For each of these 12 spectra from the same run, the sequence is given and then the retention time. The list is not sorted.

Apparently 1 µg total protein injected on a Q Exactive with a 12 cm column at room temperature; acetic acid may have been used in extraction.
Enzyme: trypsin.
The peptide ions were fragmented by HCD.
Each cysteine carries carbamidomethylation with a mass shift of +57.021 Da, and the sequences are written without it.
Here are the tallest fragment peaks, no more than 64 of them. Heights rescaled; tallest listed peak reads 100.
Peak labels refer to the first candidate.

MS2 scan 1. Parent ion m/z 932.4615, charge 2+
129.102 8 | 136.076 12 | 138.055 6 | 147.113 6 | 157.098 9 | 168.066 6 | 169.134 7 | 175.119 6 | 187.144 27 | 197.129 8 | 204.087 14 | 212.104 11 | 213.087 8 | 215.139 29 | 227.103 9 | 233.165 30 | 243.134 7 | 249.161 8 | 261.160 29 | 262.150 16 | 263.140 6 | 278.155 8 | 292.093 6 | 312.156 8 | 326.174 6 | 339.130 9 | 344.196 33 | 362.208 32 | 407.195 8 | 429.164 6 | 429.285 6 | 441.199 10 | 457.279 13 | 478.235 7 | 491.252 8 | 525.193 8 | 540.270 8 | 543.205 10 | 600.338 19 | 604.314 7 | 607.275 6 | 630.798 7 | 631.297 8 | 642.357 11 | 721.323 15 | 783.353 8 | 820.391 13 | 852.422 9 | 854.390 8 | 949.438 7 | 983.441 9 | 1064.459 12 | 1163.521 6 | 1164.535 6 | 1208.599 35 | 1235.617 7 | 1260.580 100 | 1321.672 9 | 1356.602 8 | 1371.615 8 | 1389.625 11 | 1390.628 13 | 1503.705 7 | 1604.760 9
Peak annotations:
ion	m/z
y1	147.113
y2	278.155
y3	407.195
y4	478.235
y5	607.275
y6	721.323
y7	820.391
y8	949.438
y9	1064.459
y10	1163.521
y11	1260.580
y11^2	630.798
y12	1389.625
b2	261.160
b3	362.208
y1-H2O	129.102
y12-H2O	1371.615
b3-H2O	344.196
b4-H2O	457.279
a2	233.165
int PV-CO	169.134
int IT-CO	187.144
int PV	197.129
int IT	215.139
int EP	227.103
int LE	243.134
int PVD	312.156
int EPV	326.174
int EPVD	441.199
int PVDEV	540.270
y11^2 isotope	631.297
y12 isotope	1390.628
Top candidate: FITLEPVDEVNEAEMK
Confidence in the match: 99%
Eluted at 57.0 min

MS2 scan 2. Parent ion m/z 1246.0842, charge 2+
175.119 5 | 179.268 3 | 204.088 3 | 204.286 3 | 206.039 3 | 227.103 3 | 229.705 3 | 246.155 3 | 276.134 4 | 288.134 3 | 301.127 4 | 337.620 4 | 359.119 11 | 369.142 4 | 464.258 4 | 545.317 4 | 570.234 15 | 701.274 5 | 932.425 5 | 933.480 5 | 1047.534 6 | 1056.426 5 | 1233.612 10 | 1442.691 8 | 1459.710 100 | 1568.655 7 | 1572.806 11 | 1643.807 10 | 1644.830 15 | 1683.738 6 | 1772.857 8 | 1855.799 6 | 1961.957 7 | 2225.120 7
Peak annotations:
ion	m/z
y1	175.119
y2	246.155
y4	464.258
y8	933.480
y9	1047.534
y10	1233.612
y12	1459.710
y13	1572.806
y14	1643.807
y15	1772.857
y12-NH3	1442.691
b5-H2O	570.234
b6-H2O	701.274
int PE	227.103
int TW	288.134
int WN	301.127
Top candidate: ETWNGMEALPEWNQNINFAAR
Confidence in the match: 99%
Eluted at 71.4 min

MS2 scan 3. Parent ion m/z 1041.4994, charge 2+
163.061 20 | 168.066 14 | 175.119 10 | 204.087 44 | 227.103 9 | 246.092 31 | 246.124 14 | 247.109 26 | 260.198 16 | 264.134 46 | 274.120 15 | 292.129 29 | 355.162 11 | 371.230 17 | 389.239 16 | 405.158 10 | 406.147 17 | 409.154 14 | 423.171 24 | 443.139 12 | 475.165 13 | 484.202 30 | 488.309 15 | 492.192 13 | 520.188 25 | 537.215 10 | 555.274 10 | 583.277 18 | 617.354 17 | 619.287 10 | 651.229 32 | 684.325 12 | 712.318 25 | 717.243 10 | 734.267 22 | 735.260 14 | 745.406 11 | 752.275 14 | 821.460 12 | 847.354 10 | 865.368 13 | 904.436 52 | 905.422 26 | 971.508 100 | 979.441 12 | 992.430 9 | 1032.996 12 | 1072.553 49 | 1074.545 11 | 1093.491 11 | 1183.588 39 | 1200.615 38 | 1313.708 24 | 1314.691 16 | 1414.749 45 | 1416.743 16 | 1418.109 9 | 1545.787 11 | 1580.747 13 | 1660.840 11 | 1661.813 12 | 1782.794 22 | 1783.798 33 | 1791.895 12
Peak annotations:
ion	m/z
y2	260.198
y3	389.239
y4	488.309
y5	617.354
y6	745.406
y8	971.508
y9	1072.553
y10	1200.615
y11	1313.708
y12	1414.749
y13	1545.787
b2	292.129
b3	423.171
b4	537.215
y3-H2O	371.230
y10-NH3	1183.588
b2-H2O	274.120
b3-H2O	405.158
b3-NH3	406.147
b4-NH3	520.188
b5-NH3	651.229
b6-NH3	752.275
b7-NH3	865.368
b8-H2O	992.430
b9-H2O	1093.491
a2	264.134
prec-NH3^2	1032.996
int PE	227.103
int MN	246.092
int PEQ	355.162
int YMN	409.154
int PEQE	484.202
int PEQEV	583.277
int PEQEVE	712.318
Top candidate: QYMNMTIQTPEQEVELK
Confidence in the match: 99%
Eluted at 52.3 min

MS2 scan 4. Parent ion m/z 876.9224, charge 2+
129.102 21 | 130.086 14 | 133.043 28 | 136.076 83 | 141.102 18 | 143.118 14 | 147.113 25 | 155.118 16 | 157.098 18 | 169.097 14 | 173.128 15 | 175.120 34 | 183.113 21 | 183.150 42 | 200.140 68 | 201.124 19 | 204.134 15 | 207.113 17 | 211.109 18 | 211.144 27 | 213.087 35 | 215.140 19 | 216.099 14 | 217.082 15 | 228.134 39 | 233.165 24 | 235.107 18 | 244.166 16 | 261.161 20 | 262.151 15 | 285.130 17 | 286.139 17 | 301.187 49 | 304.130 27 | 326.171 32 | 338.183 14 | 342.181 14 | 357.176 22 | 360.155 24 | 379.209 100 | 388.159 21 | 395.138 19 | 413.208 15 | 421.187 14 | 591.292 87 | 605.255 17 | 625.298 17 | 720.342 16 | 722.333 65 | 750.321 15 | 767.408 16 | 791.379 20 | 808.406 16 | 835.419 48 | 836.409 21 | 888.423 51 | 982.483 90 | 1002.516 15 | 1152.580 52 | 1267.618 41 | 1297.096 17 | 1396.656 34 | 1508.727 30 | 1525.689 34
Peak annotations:
ion	m/z
y1	175.120
y3	379.209
y5	591.292
y6	722.333
y7	835.419
y8	982.483
y10	1152.580
y11	1267.618
y12	1396.656
y13	1525.689
b2	228.134
b3	357.176
y11-H2O^2	625.298
b2-NH3	211.109
a2	200.140
int PD	213.087
int LF-CO	233.165
int LF	261.161
int DGL	286.139
Top candidate: NLEEDGLFLMPDGFR
Confidence in the match: 99%
Eluted at 75.5 min

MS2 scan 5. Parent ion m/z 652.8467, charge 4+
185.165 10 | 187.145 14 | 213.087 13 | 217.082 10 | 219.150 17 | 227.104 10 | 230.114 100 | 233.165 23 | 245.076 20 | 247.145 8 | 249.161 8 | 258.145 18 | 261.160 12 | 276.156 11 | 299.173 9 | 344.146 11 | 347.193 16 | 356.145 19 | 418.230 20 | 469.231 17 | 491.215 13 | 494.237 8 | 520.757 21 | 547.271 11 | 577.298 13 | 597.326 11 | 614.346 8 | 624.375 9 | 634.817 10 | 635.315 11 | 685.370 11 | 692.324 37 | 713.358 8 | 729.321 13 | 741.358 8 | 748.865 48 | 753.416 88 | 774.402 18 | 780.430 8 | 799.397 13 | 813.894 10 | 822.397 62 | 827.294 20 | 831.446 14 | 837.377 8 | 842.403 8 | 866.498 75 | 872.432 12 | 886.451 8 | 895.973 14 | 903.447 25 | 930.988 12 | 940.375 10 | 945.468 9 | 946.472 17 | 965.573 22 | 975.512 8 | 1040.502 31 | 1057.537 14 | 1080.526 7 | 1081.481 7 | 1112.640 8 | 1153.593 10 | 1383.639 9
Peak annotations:
ion	m/z
y2	276.156
y3	347.193
y4	418.230
y5	547.271
y7	774.402
y8	903.447
y9	1040.502
y9^2	520.757
y10	1153.593
y10^2	577.298
y11^2	634.817
y12	1383.639
y12^2	692.324
y13^2	748.865
y14^2	822.397
y18^2	1057.537
b6	624.375
b7	753.416
b8	866.498
b9	965.573
b10	1112.640
y2-H2O	258.145
y14-NH3^2	813.894
int VF-CO	219.150
int PE	227.104
int FL-CO	233.165
int VF	247.145
int FL	261.160
int LDD	344.146
int PEE	356.145
int PEEI	469.231
int FLDD	491.215
int LHEN	494.237
y11^2 isotope	635.315
Top candidate: LGVKPEEIVFLDDLHENIEAAEK
Confidence in the match: 99%
Eluted at 70.4 min

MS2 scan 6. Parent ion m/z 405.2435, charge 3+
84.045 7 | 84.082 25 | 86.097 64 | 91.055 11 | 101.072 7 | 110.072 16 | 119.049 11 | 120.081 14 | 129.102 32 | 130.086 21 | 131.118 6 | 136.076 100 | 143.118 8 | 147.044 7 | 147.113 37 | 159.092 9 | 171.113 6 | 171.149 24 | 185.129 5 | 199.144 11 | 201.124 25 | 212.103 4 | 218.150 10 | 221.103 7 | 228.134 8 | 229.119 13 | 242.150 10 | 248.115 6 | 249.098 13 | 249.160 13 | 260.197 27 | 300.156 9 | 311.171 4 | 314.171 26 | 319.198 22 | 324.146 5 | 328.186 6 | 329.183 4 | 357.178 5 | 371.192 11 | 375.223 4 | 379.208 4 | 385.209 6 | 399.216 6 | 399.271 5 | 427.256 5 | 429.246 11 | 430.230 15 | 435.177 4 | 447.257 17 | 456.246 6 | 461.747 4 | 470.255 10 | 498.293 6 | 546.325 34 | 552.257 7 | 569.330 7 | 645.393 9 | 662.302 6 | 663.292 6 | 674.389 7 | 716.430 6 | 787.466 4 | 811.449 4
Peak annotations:
ion	m/z
y1	147.113
y2	218.150
y3	319.198
y4	447.257
y5	546.325
y6	645.393
y7	716.430
y8	787.466
b2	199.144
b3	314.171
b4	427.256
b5	498.293
b6	569.330
y1-H2O	129.102
y1-NH3	130.086
y2-NH3	201.124
y4-H2O	429.246
y4-NH3	430.230
a2	171.149
int AV-CO	143.118
int AV	171.113
int IA	185.129
int VQ	228.134
int DI	229.119
int AAV	242.150
int DIA	300.156
int VQT-H2O	311.171
int VDI	328.186
int VQT	329.183
int DIAA	371.192
immonium Q-NH3	84.045
immonium K-NH3	84.082
immonium L/I	86.097
immonium Q	101.072
Top candidate: VVDIAAVVQTAK
Confidence in the match: 99%
Eluted at 47.1 min

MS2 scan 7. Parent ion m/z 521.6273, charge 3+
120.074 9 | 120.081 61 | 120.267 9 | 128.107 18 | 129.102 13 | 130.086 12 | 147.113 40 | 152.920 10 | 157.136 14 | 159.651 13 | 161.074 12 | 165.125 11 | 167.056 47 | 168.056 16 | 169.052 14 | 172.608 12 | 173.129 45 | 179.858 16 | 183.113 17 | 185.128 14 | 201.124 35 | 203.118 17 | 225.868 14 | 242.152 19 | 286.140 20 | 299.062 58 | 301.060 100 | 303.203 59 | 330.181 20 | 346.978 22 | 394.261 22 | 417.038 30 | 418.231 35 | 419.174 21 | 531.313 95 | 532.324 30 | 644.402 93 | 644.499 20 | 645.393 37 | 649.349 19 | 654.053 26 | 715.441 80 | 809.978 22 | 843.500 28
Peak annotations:
ion	m/z
y1	147.113
y3	303.203
y4	418.231
y5	531.313
y6	644.402
y7	715.441
y8	843.500
b2	201.124
b6	649.349
y1-H2O	129.102
y1-NH3	130.086
b2-H2O	183.113
b3-H2O	330.181
a2	173.129
int LA-CO	157.136
int LA	185.128
int GLA	242.152
int LDG	286.140
immonium F	120.081
Top candidate: VTFMGLAQALLDGVK
Confidence in the match: 99%
Eluted at 97.0 min

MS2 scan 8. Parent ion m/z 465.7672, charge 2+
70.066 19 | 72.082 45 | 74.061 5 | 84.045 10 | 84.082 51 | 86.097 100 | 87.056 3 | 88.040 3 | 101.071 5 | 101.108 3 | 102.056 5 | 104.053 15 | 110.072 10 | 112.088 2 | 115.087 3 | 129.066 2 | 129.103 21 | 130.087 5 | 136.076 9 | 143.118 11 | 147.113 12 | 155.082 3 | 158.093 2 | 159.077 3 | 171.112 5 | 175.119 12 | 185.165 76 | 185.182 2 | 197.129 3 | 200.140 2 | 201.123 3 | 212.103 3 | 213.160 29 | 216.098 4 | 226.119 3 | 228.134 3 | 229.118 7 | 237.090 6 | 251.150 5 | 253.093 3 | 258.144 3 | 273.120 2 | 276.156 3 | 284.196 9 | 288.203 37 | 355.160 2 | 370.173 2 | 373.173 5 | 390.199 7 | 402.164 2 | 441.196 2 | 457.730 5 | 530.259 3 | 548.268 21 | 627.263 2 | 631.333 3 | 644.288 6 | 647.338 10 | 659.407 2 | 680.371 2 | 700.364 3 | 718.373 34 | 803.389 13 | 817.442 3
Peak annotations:
ion	m/z
y1	147.113
y2	276.156
y3	390.199
y5	548.268
y6	647.338
y7	718.373
y8	817.442
b2	213.160
b3	284.196
y1-H2O	129.103
y1-NH3	130.087
y2-H2O	258.144
y3-NH3	373.173
y5-H2O	530.259
y7-H2O	700.364
a2	185.165
int VA-CO	143.118
int GT	159.077
int VA	171.112
int TN	216.098
int AVG	228.134
int GTN	273.120
int GTNE	402.164
immonium V	72.082
immonium T	74.061
immonium E-H2O	84.045
immonium K-NH3	84.082
immonium L/I	86.097
immonium N	87.056
immonium K	101.108
immonium E	102.056
Top candidate: LVAVGTNEK
Confidence in the match: 99%
Eluted at 13.5 min

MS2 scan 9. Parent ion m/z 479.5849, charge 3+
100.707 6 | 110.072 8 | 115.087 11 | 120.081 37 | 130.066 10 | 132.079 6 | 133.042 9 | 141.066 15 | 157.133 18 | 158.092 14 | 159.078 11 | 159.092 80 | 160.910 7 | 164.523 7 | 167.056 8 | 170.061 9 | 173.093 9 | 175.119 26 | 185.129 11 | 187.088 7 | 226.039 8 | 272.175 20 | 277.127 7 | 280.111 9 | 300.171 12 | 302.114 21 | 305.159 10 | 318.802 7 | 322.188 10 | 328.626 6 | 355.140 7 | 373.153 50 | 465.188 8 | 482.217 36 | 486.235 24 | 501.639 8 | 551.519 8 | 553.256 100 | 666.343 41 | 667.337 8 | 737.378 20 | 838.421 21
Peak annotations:
ion	m/z
y1	175.119
y2	322.188
y3	482.217
y4	553.256
y4^2	277.127
y5	666.343
y6	737.378
y7	838.421
b3	373.153
b4	486.235
y1-NH3	158.092
y2-NH3	305.159
y3-NH3	465.188
b3-H2O	355.140
a2	159.078
int AL-CO	157.133
int TA	173.093
int AL	185.129
int WL-CO	272.175
int WL	300.171
int DW	302.114
immonium F	120.081
immonium C(cam)	133.042
immonium W	159.092
Top candidate: ADWLITALACFR
Confidence in the match: 99%
Eluted at 86.7 min

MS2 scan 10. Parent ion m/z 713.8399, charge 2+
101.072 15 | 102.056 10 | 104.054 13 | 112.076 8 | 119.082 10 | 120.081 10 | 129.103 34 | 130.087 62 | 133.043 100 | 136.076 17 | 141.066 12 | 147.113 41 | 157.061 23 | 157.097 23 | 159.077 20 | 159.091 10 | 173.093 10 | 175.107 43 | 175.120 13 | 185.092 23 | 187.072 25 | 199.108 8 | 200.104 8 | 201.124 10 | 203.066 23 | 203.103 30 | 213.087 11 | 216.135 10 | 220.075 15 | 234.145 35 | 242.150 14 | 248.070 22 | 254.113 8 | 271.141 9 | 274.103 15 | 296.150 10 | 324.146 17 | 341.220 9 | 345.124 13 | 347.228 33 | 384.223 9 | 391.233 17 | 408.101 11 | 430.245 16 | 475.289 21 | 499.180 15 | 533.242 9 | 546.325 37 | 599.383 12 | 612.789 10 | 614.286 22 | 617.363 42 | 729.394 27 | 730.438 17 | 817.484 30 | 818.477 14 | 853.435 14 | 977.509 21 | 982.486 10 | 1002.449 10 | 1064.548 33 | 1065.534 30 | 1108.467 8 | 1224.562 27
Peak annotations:
ion	m/z
y1	147.113
y2	234.145
y3	347.228
y4	475.289
y5	546.325
y6	617.363
y7	730.438
y8	817.484
y9	977.509
y10	1064.548
y11	1224.562
y11^2	612.789
b2	203.103
y1-H2O	129.103
y1-NH3	130.087
y2-H2O	216.135
b2-H2O	185.092
b3-H2O	345.124
a2	175.107
int AQ	200.104
int SL	201.124
int CS-CO	220.075
int QL	242.150
int CS	248.070
int AAQ	271.141
int LAAQ	384.223
int CSC	408.101
immonium Q	101.072
immonium C(cam)	133.043
Top candidate: TTCSCSLAAQLSK
Confidence in the match: 99%
Eluted at 29.2 min

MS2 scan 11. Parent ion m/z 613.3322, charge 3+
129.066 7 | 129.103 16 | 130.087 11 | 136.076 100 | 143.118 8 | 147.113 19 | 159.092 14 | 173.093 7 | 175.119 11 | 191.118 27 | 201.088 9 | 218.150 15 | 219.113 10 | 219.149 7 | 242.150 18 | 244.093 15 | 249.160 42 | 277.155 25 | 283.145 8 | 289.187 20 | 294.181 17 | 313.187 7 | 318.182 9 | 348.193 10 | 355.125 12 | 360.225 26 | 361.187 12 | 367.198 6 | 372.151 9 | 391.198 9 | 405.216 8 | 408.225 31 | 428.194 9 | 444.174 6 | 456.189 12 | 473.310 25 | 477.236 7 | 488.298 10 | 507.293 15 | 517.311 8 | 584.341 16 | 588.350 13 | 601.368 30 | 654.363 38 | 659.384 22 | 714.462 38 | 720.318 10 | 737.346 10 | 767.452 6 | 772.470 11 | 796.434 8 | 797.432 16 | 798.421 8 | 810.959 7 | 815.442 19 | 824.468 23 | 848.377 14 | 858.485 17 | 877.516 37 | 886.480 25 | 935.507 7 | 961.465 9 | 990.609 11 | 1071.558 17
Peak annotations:
ion	m/z
y1	147.113
y2	218.150
y3	289.187
y4	360.225
y5	473.310
y6	601.368
y8	877.516
y9	990.609
b2	277.155
b3	348.193
b4	477.236
b6	720.318
b7	848.377
b8	961.465
y1-H2O	129.103
y1-NH3	130.087
y6-NH3	584.341
a2	249.160
int AE-CO	173.093
int AE	201.088
int QL	242.150
int QD	244.093
int QLA	313.187
int QDQ	372.151
int QLY	405.216
int AEQD	444.174
immonium Y	136.076
Top candidate: LYAEQDQLYLQLAAAK
Confidence in the match: 99%
Eluted at 58.4 min

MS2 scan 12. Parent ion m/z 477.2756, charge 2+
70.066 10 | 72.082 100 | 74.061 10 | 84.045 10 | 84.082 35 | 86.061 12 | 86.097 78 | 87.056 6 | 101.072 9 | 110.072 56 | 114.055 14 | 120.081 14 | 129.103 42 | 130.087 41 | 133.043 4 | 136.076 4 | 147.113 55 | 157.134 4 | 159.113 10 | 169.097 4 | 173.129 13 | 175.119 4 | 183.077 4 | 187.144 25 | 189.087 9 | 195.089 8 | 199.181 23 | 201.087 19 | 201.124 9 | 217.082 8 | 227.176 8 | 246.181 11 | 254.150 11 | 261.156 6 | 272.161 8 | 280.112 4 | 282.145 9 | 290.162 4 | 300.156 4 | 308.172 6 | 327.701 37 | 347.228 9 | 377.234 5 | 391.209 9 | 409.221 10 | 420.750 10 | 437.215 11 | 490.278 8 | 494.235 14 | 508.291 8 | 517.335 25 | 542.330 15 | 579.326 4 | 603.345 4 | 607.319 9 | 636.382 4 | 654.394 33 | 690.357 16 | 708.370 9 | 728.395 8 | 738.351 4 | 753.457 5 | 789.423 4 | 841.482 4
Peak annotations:
ion	m/z
y1	147.113
y2	246.181
y3	347.228
y5	517.335
y6	654.394
y6^2	327.701
y7	753.457
y7^2	377.234
y8^2	420.750
b1	114.055
b2	201.087
b3	300.156
b4	437.215
b5	494.235
b6	607.319
b7	708.370
y1-H2O	129.103
y1-NH3	130.087
y6-H2O	636.382
b2-H2O	183.077
b3-H2O	282.145
b7-H2O	690.357
b8-H2O	789.423
a1	86.061
a3	272.161
a4	409.221
a6	579.326
int TV-CO	173.129
int HG	195.089
int TV	201.124
int HGI	308.172
immonium V	72.082
immonium T	74.061
immonium K-NH3	84.082
immonium L/I	86.097
immonium H	110.072
Top candidate: [Acetyl]-ASVHGITVK
Confidence in the match: 99%
Eluted at 25.0 min